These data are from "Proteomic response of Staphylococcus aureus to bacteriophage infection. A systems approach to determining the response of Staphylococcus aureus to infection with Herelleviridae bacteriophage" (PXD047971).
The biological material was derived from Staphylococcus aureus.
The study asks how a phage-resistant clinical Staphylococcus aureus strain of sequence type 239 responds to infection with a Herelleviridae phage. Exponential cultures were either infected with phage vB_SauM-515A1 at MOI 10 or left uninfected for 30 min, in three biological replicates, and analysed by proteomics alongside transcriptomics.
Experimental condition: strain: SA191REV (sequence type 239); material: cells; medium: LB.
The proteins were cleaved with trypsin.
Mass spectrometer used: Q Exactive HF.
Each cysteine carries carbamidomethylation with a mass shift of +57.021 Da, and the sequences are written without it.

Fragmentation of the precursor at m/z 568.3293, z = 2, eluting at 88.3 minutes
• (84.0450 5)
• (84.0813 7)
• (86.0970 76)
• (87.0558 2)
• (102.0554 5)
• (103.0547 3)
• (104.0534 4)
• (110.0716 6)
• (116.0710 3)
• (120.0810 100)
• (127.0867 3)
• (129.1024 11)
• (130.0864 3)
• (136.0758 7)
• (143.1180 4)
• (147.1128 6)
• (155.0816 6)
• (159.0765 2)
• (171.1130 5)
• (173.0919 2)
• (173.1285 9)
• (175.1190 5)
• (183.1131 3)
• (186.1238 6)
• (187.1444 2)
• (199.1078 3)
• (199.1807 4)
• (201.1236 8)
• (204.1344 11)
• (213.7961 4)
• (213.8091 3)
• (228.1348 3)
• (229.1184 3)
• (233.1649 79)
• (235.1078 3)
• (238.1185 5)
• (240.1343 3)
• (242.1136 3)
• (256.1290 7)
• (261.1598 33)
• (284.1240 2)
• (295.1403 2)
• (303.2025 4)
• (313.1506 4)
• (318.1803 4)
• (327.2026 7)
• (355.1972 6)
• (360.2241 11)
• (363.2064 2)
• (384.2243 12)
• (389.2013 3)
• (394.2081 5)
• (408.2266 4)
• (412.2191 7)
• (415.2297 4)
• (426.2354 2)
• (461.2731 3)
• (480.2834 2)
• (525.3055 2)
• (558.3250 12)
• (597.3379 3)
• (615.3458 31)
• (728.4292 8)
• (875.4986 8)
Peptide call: FIFLGPTGVGK
Chance of being right: 75%
Other contenders: FLFLGPTGVGK [25%]
The I/L forms fit the peaks equally well.
Precursor neutral mass: 1134.644 Da
Peak assignments, taking the likeliest candidate:
• (84.0450 5) (unassigned)
• (84.0813 7) (K-NH3 immonium)
• (86.0970 76) (L/I immonium)
• (87.0558 2) (unassigned)
• (102.0554 5) (unassigned)
• (103.0547 3) (unassigned)
• (104.0534 4) (unassigned)
• (110.0716 6) (unassigned)
• (116.0710 3) (unassigned)
• (120.0810 100) (F immonium)
• (127.0867 3) (int. GP-CO)
• (129.1024 11) (y1-H2O)
• (130.0864 3) (y1-NH3)
• (136.0758 7) (unassigned)
• (143.1180 4) (int. LG-CO)
• (147.1128 6) (y1)
• (155.0816 6) (int. GP)
• (159.0765 2) (int. TG)
• (171.1130 5) (int. LG)
• (173.0919 2) (unassigned)
• (173.1285 9) (unassigned)
• (175.1190 5) (unassigned)
• (183.1131 3) (unassigned)
• (186.1238 6) (y2-H2O)
• (187.1444 2) (unassigned)
• (199.1078 3) (int. PT)
• (199.1807 4) (unassigned)
• (201.1236 8) (unassigned)
• (204.1344 11) (y2)
• (213.7961 4) (unassigned)
• (213.8091 3) (unassigned)
• (228.1348 3) (unassigned)
• (229.1184 3) (unassigned)
• (233.1649 79) (a2)
• (235.1078 3) (unassigned)
• (238.1185 5) (int. GPT-H2O)
• (240.1343 3) (unassigned)
• (242.1136 3) (unassigned)
• (256.1290 7) (int. GPT)
• (261.1598 33) (b2)
• (284.1240 2) (unassigned)
• (295.1403 2) (unassigned)
• (303.2025 4) (y3)
• (313.1506 4) (int. GPTG)
• (318.1803 4) (int. FLG)
• (327.2026 7) (unassigned)
• (355.1972 6) (int. PTGV)
• (360.2241 11) (y4)
• (363.2064 2) (unassigned)
• (384.2243 12) (unassigned)
• (389.2013 3) (unassigned)
• (394.2081 5) (unassigned)
• (408.2266 4) (b3)
• (412.2191 7) (int. PTGVG)
• (415.2297 4) (unassigned)
• (426.2354 2) (unassigned)
• (461.2731 3) (y5)
• (480.2834 2) (unassigned)
• (525.3055 2) (unassigned)
• (558.3250 12) (y6)
• (597.3379 3) (y7-H2O)
• (615.3458 31) (y7)
• (728.4292 8) (y8)
• (875.4986 8) (y9)